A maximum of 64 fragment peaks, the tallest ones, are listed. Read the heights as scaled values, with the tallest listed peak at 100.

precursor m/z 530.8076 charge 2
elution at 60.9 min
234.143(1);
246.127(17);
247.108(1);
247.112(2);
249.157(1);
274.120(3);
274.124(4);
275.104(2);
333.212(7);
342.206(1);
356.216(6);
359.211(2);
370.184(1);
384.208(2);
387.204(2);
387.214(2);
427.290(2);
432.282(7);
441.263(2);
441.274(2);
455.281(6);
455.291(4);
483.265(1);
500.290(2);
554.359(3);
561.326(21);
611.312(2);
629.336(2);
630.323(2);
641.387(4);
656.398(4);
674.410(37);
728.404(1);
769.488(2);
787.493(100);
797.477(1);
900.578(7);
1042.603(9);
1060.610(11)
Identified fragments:
y2	234.143
y3	333.212
y4	432.282
y5	561.326
y6	674.410
y7	787.493
y8	900.578
b2	274.120
b3	387.204
b4	500.290
b5	629.336
b6	728.404
y6-H2O	656.398
y7-H2O	769.488
a2	246.127
a3	359.211
parent	1060.610
int LEV	342.206
int LLE	356.216
int LEVV	441.274
ID: C(cam)ILLEVVSK 99%
Chemical formula: C47H85N11O14S
Calculated mass: 1059.5998 Da
Mass error: +0.8 ppm
Explained intensity: 82%
Bond coverage: 7 of 8
Residues the ladder does not order: S8-K9

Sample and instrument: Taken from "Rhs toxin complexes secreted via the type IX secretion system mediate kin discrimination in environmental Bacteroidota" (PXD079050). In terms of species, the sample is from Chryseobacterium nematophagum. Sample conditions: material: culture supernatant (secreted proteins); genotype: wild type; time: overnight culture; extract: TCA precipitation. Protease for the digest: trypsin. The data come from timsTOF HT.